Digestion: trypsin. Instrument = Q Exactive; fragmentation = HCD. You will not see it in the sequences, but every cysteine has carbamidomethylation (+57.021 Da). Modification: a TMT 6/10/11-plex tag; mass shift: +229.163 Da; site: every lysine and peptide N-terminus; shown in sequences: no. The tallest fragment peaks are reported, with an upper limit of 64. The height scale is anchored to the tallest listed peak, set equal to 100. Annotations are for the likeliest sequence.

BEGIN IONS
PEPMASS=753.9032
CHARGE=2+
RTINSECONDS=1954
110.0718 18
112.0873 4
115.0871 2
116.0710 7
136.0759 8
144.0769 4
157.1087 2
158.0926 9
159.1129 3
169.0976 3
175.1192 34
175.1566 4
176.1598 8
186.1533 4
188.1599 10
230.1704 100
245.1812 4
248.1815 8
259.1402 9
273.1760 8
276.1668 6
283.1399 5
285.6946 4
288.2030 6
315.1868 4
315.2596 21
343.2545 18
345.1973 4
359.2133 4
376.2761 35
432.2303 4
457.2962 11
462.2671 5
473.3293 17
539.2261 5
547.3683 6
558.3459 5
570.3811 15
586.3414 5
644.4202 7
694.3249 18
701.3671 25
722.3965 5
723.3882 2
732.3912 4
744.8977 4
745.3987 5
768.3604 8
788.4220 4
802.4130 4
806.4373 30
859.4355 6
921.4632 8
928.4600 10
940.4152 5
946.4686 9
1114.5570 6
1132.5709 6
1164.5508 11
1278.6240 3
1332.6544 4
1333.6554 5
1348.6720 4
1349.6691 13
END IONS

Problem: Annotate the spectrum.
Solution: 230.1704 is tag ion, 175.1192 is y1, 806.4373 is y8, 701.3671 is b4, 315.2596 is a1, 343.2545 is b1, 1164.5508 is y11, 457.2962 is b2, 928.4600 is b7-18, 158.0926 is y1-17, 946.4686 is b7, 259.1402 is y2-17, 921.4632 is y9, 1114.5570 is b9-18, 1132.5709 is b9, 276.1668 is y2, 859.4355 is b6, 586.3414 is b3, 745.3987 is p-18^2+ isotope, 462.2671 is y4, 558.3459 is a3, 744.8977 is p-18^2+, 802.4130 is b5, 788.4220 is y8-18, 112.0873 is imm(R-17), 157.1087 is y1-18

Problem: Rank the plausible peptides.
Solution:
1. INEN[Deamidated]TGSVSVTR: secure, 99%